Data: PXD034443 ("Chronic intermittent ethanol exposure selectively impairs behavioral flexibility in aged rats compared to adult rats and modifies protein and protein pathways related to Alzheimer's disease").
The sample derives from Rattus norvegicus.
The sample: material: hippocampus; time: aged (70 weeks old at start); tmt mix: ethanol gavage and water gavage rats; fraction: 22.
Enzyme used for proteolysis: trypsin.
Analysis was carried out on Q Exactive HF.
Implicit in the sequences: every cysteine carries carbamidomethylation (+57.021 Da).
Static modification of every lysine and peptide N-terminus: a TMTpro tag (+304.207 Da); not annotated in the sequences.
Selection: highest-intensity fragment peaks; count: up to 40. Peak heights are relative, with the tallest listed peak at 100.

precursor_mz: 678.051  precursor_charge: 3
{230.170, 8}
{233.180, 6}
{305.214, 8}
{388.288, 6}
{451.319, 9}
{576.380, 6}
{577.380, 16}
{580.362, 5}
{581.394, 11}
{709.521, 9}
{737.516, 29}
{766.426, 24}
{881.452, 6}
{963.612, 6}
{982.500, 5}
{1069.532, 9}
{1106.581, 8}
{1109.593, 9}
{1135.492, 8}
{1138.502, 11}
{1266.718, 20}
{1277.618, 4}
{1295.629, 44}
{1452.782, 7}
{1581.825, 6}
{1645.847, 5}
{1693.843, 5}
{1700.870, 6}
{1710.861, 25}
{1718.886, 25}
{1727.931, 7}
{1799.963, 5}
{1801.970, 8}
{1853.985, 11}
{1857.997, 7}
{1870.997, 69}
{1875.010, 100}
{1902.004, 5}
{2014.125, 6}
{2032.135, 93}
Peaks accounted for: 451.32 = y1, 580.36 = y2, 766.43 = y4, 881.45 = y5, 982.50 = y6, 1069.53 = y7, 1295.63 = y9, 737.52 = b1, 963.61 = b3, 1266.72 = b6, 1452.78 = b8, 1581.83 = b9, 1277.62 = y9-H2O, 709.52 = a1, 2032.14 = parent, 305.21 = whole tag
Putative IDs:
  KPESTDGEEK - 99%
Formula: C69[13C]21H149N15[15N]6O30
Share of listed intensity explained: 43%
Bonds covered: 7 of 9
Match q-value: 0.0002
Protein: E3 ubiquitin-protein ligase HERC2 (Herc2, A0A0G2JUC9)
Taxon: Rattus norvegicus
Neutral mass: 2031.131 Da